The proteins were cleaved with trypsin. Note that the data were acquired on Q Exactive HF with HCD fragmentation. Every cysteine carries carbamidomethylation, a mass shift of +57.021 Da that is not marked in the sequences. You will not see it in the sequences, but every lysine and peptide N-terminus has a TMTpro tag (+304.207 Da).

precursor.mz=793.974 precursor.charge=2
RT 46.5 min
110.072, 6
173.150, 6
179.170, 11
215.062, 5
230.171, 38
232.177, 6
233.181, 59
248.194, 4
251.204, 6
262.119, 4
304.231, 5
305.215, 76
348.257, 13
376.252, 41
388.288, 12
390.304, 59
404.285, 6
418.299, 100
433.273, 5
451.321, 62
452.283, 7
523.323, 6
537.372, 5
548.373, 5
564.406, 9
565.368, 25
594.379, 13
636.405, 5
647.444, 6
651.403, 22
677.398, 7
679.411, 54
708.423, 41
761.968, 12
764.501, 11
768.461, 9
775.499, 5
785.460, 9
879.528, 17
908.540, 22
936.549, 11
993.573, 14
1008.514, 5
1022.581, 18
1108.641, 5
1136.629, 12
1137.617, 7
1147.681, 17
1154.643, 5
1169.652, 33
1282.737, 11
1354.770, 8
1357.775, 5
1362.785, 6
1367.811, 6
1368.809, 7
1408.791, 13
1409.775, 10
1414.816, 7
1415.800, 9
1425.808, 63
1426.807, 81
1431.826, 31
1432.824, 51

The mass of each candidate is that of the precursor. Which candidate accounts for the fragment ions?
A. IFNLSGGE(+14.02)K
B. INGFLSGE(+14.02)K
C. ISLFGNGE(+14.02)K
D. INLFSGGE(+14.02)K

Which one? A, IFNLSGGE(+14.02)K. A count of matched b and y ions gives 14 for A, 8 for B, 8 for C and 10 for D.

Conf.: fairly confident
Interpreted peaks: b1+ (418.299); tag ion (305.215); y1+ (451.321); a1+ (390.304); b3+ (679.411); y4+ (708.423); y8+ (1169.652); b2+ (565.368); y6+ (908.540); y3+ (651.403); y7+ (1022.581); b5+ (879.528); b7+ (993.573); y2+ (594.379); b8+ (1136.629); b6+ (936.549); prec-NH3++ (785.460); a2+ (537.372); a8+ (1108.641); int FN (262.119)